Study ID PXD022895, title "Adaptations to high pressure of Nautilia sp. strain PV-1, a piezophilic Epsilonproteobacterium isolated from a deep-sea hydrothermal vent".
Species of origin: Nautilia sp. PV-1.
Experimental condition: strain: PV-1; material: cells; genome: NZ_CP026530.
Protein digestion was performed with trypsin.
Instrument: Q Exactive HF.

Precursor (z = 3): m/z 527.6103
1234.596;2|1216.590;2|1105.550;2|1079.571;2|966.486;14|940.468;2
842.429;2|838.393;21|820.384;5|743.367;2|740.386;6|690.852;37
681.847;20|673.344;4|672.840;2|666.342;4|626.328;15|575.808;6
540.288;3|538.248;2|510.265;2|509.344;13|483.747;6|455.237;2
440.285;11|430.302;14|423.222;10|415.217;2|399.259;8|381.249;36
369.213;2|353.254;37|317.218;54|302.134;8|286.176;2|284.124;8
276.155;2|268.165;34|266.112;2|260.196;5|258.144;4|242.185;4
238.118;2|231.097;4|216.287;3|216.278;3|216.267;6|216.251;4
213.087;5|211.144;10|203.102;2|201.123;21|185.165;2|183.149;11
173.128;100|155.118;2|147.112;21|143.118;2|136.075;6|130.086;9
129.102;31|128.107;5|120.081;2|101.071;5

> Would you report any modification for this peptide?
No, none.

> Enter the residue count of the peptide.
It contains 14 residues.

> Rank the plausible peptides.
TVETALKGDKDFEK
P(correct): 0.99
Other candidates: -

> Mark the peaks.
| m/z | ion |
|---|---|
| 120.081 | immonium F |
| 129.102 | y1-H2O |
| 130.086 | y1-NH3 |
| 147.112 | y1 |
| 173.128 | a2 |
| 201.123 | b2 |
| 203.102 | internal ET-CO |
| 213.087 | internal ET-H2O |
| 231.097 | internal ET |
| 242.185 | internal LK |
| 258.144 | y2-H2O |
| 268.165 | internal TAL-H2O |
| 276.155 | y2 |
| 284.124 | internal ETA-H2O |
| 286.176 | internal TAL |
| 302.134 | internal ETA |
| 415.217 | internal ETAL |
| 423.222 | y3 |
| 483.747 | y8²⁺ |
| 538.248 | y4 |
| 540.288 | y9²⁺ |
| 575.808 | y10²⁺ |
| 626.328 | y11²⁺ |
| 666.342 | y5 |
| 681.847 | y12-H2O²⁺ |
| 690.852 | y12²⁺ |
| 740.386 | y13²⁺ |
| 820.384 | y7-H2O |
| 838.393 | y7 |
| 966.486 | y8 |
| 1079.571 | y9 |

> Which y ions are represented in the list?
y1, y2, y3, y4, y5, y7, y8, y9, y10, y11, y12 and y13.

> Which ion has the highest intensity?
mz=173.128; ion=a2; description=the first 2 residues (TV), charge 1+, minus CO

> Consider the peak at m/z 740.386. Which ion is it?
The signal at m/z 740.386 is annotated y13²⁺: the last 13 residues (VETALKGDKDFEK), charge 2+.